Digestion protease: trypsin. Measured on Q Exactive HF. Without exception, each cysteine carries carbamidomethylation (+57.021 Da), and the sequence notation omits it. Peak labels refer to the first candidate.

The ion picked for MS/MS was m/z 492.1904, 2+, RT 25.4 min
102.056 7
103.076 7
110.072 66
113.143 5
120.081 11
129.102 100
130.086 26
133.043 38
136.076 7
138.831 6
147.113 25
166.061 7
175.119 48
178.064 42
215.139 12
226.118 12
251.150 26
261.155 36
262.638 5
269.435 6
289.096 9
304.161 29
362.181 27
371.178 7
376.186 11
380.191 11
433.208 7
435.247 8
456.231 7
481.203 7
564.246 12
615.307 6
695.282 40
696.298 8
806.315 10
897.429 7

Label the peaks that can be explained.
175.12 is y(1) +R, 304.16 is y(2) +E, 433.21 is y(3) +E, 564.25 is y(4) +M, 695.28 is y(5) +M, 289.10 is b(2) +CQ, 806.32 is y(6)-NH3, 133.04 is a(1), 102.06 is imm. E

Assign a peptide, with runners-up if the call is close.
CQMMEER
ID confidence: secure

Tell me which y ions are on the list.
y1, y2, y3, y4 and y5.